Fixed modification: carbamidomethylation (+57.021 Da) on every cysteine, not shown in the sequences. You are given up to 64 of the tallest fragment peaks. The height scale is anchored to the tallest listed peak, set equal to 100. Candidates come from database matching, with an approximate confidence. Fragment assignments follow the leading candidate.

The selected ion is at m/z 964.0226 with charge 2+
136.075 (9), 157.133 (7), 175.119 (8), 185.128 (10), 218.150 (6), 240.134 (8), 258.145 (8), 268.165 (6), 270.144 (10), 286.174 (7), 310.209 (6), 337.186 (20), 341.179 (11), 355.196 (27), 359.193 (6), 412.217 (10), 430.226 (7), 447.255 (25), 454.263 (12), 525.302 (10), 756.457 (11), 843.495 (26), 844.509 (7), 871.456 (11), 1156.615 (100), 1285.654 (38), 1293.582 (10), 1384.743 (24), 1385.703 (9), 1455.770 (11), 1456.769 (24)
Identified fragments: {"y2 +AK": 218.150, "y4 +TQ": 447.255, "y7 +PVI": 756.457, "y8 +S": 843.495, "y11 +PTD": 1156.615, "y12 +E": 1285.654, "y13 +V": 1384.743, "y14 +A": 1455.770, "b2 +AI": 185.128, "b3 +T": 286.174, "y4-NH3": 430.226, "b3-H2O": 268.165, "b4-H2O": 355.196, "b5-H2O": 454.263, "b6-H2O": 525.302, "a2": 157.133, "int SVA-H2O": 240.134, "int SVA": 258.145, "int PVI": 310.209, "int TSVA": 359.193}
Possible identities:
#1 AITSVAVEPTDSPVITQAK - 99%
Molecular formula: C84H143N21O30
Bond coverage: 10 of 18
Neutral mass: 1926.031 Da
Order taken from the database: A1-I2, S4-V5, P9-D11, P13-I15, T16-Q17, A18-K19

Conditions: The protease here was trypsin. Measurements were performed with Q Exactive as the instrument.